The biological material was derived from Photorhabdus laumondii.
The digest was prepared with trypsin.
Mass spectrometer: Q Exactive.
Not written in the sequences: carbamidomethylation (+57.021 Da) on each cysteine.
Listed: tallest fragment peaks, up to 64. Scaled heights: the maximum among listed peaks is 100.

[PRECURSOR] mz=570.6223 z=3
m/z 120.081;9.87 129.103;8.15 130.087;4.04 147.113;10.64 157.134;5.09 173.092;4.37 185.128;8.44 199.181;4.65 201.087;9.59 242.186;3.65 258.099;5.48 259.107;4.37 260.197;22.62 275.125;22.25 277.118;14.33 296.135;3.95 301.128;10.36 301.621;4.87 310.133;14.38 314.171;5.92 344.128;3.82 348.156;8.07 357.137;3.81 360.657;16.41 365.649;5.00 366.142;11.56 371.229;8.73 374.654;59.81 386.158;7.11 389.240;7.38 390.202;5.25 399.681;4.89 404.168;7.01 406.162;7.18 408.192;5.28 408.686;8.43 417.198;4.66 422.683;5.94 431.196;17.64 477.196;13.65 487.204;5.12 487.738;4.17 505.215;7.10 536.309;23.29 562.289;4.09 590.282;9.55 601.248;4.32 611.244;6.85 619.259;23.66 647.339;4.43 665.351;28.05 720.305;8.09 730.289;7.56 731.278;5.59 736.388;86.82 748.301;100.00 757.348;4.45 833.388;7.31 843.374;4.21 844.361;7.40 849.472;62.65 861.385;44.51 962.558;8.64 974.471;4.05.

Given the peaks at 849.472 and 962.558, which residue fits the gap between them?
The two peaks differ by 113.086; this matches leucine or isoleucine (L/I), residue mass 113.084.

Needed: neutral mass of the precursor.
The calculation (m/z − 1.00728) × 3 returns 1708.845 Da.

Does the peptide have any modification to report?
Modifications to report: none.

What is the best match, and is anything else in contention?
* HHETNELLAEFELK (confident)

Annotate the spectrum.
147.113 y1, 260.197 y2, 389.240 y3, 536.309 y4, 665.351 y5, 736.388 y6, 849.472 y7, 962.558 y8, 275.125 b2, 404.168 b3, 505.215 b4, 619.259 b5, 310.133 b5^2, 748.301 b6, 374.654 b6^2, 861.385 b7, 431.196 b7^2, 974.471 b8, 487.738 b8^2, 129.103 y1-18, 130.087 y1-17, 242.186 y2-18, 371.229 y3-18, 647.339 y5-18, 386.158 b3-18, 487.204 b4-18, 601.248 b5-18, 301.128 b5-18^2, 301.621 b5-17^2, 730.289 b6-18, 731.278 b6-17, 365.649 b6-18^2, 366.142 b6-17^2, 843.374 b7-18, 844.361 b7-17, 422.683 b7-17^2, 720.305 a6, 833.388 a7, 157.134 internal LA-28, 173.092 internal AE-28, 185.128 internal LA, 201.087 internal AE, 259.107 internal EF-18, 277.118 internal EF, 314.171 internal LAE, 348.156 internal AEF, 390.202 internal FEL, 406.162 internal EFE, 477.196 internal AEFE, 120.081 imm F

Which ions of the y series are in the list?
y1, y2, y3, y4, y5, y6, y7 and y8.

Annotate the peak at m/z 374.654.
m/z 374.654 represents b6^2, namely the first 6 residues (HHETNE), charge 2+.